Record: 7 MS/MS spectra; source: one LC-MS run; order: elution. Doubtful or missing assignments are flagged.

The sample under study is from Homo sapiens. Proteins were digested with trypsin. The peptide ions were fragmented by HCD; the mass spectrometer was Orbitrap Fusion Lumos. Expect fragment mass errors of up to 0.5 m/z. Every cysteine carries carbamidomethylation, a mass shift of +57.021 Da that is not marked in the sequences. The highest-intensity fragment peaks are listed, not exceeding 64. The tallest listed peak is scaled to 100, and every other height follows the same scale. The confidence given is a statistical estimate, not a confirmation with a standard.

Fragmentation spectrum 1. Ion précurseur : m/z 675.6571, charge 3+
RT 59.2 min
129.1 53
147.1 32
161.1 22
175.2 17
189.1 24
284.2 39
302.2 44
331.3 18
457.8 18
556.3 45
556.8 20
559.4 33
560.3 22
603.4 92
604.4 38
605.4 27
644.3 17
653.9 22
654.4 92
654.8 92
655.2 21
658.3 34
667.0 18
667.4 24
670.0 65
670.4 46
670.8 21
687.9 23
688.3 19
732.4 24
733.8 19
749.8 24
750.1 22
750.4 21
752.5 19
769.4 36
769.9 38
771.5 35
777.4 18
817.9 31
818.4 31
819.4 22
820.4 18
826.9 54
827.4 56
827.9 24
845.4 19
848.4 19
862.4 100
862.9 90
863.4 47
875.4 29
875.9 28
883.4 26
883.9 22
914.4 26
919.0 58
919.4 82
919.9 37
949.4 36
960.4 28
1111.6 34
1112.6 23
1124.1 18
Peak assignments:
y1-H2O	129.1
y1	147.1
y3	331.3
b8^2	457.8
y10^2	556.3
y5	559.4
b6-H2O	644.3
b12-H2O^2	667.4
precursor-H2O^3	670.0
b13^2	733.8
y7	771.5
b7	777.4
y15^2	818.4
y16^2	875.4
b16^2	883.4
b8	914.4
y17^2	949.4
y10	1111.6
y10 M+1	1112.6
Proposed peptide: KM(ox)N(deam)GTLDHPDQPDLDAIK
Posterior probability: 95%

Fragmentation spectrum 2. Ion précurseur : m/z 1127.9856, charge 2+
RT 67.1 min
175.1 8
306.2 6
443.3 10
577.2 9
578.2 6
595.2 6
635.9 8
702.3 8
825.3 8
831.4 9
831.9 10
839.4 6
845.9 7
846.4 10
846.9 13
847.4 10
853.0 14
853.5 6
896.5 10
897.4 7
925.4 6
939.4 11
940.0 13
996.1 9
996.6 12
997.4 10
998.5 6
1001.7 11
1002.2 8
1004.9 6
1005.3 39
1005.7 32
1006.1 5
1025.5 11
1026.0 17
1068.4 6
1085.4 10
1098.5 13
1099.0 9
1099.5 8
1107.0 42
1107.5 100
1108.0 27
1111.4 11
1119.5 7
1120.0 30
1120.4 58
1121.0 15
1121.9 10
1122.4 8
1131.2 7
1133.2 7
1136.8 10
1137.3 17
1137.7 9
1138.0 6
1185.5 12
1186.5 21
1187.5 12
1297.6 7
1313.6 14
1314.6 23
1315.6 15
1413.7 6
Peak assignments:
y1	175.1
y2	306.2
y3	443.3
b5-H2O	577.2
b5	595.2
y5	702.3
b7-H2O	825.3
y14^2	831.4
y6	839.4
y7	896.5
y7 M+1	897.4
b8-NH3	925.4
y17^2	996.6
y9	1098.5
precursor-NH3^2	1120.0
y10	1185.5
y11	1313.6
Proposed peptide: (carb)-YGDSEFTVQSTTGHCVHMR
Posterior probability: 35%

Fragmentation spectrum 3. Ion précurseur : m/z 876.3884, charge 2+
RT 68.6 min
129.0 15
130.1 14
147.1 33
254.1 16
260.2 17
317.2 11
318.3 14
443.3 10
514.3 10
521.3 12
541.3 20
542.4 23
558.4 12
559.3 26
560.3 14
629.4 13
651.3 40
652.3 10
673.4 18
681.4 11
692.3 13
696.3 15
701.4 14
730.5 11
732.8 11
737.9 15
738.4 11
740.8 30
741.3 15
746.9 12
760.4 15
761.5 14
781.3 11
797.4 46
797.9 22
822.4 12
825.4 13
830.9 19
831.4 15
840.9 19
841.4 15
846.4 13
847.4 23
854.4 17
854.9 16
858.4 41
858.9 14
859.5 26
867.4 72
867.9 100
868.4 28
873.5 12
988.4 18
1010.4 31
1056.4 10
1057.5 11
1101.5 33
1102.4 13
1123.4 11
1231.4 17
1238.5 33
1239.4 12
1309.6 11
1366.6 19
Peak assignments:
y1-H2O	129.0
y1	147.1
b3-H2O	254.1
y2	260.2
b5	443.3
b6	514.3
y4	521.3
b7	651.3
b7 M+1	652.3
y5	681.4
y6	738.4
y13^2	740.8
y14^2	797.4
y7	825.4
y15^2	840.9
precursor-H2O^2	867.4
y8	988.4
y9	1101.5
y9 M+1	1102.4
b12	1231.4
y10	1238.5
y10 M+1	1239.4
y11	1309.6
y12	1366.6
Proposed peptide: ASLNGADIYSGCCTLK, carrying a sodium ion in place of a proton (+21.982 Da) at an undetermined site
Posterior probability: 90%

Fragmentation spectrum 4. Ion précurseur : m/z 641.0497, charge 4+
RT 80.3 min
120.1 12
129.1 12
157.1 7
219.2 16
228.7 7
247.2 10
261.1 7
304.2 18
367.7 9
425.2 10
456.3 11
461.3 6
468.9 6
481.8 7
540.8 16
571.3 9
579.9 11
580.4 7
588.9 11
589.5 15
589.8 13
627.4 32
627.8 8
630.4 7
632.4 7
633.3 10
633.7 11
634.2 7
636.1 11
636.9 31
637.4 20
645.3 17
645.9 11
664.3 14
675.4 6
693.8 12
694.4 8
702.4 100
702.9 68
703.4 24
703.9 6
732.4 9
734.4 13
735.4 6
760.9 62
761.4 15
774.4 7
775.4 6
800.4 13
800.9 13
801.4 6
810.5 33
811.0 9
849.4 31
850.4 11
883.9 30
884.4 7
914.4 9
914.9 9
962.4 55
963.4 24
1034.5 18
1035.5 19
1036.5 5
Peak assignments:
immonium F	120.1
y1-H2O	157.1
y4^2	228.7
y6^2	367.7
y4	456.3
y8^2	481.8
y5	571.3
y10^2 or b10-H2O^2	579.9
b10^2	588.9
y17^3	633.7
b11^2	645.3
b5	664.3
b12^2	702.4
y6	734.4
y6 M+1	735.4
b14^2	800.9
y7	849.4
y7 M+1	850.4
b16^2	914.4
y8	962.4
y8 M+1	963.4
Proposed peptide: (carb)-RDSFDDRGPSLNPVLDYDHGSR
Posterior probability: 30%

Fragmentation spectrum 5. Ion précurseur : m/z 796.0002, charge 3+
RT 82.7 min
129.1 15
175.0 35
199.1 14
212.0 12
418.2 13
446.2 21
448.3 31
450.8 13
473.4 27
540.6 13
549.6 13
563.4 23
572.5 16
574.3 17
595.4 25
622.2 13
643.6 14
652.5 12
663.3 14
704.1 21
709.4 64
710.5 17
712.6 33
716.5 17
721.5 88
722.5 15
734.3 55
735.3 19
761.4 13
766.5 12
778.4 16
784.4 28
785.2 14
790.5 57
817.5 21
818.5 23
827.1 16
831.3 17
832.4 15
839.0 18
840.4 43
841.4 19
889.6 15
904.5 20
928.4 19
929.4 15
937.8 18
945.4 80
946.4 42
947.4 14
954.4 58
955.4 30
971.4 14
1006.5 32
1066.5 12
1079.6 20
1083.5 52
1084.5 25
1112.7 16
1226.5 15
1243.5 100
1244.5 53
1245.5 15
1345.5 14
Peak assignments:
b2	129.1
y1	175.0
a4	418.2
b4	446.2
y3	448.3
b8^2	473.4
b10-H2O^2	563.4
b10^2	572.5
b5	574.3
y4	595.4
y9^2	622.2
b11^2	652.5
y5	709.4
y5 M+1	710.5
y11^2	721.5
b6	734.3
b6 M+1	735.3
y12^2	778.4
y13^2	827.1
b7	831.3
y6	840.4
y6 M+1	841.4
b8-NH3	928.4
b8	945.4
b8 M+1	946.4
y7	954.4
y7 M+1	955.4
y8-NH3	1066.5
y8	1083.5
y8 M+1	1084.5
y9-NH3	1226.5
y9	1243.5
y9 M+1	1244.5
Proposed peptide: AGDW(ox)KCPNPTCENMNFSWR
Posterior probability: 70%

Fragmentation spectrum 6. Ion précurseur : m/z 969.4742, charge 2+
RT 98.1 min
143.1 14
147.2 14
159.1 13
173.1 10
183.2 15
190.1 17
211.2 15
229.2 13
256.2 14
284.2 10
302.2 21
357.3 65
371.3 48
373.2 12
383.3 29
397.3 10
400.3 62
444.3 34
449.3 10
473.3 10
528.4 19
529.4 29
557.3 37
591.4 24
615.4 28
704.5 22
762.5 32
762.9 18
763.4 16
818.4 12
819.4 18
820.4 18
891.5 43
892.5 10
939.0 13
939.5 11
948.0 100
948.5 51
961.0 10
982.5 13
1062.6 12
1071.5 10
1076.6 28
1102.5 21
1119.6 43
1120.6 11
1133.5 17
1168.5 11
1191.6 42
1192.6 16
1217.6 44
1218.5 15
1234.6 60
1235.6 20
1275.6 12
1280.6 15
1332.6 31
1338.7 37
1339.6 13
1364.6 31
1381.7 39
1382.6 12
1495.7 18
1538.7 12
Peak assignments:
b2	143.1
y1	147.2
immonium W	159.1
b3	256.2
y3	357.3
b4	371.3
y5	528.4
a5	529.4
b5	557.3
y6	615.4
b6	704.5
y7	762.5
b7	819.4
y8	891.5
y8 M+1	892.5
y9	1062.6
y10	1119.6
y10 M+1	1120.6
y11-NH3	1217.6
y11-NH3 M+1	1218.5
y11	1234.6
y11 M+1	1235.6
y12	1381.7
y12 M+1	1382.6
Proposed peptide: AAIDWFDGK(carb)EFSGNPIK
Posterior probability: 90%

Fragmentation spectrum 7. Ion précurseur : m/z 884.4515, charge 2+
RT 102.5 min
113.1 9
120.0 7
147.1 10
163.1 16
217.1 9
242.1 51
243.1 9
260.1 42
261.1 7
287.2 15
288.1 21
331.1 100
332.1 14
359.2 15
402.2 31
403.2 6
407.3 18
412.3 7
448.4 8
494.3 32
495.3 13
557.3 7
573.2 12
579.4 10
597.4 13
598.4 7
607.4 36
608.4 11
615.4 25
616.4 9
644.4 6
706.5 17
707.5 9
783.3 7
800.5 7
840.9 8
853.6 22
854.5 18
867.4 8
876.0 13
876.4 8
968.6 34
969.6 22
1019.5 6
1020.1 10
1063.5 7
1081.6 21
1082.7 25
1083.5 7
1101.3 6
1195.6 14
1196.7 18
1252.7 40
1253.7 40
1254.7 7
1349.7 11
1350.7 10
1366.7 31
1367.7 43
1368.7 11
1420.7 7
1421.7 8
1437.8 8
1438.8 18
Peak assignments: none
Proposed peptide: none found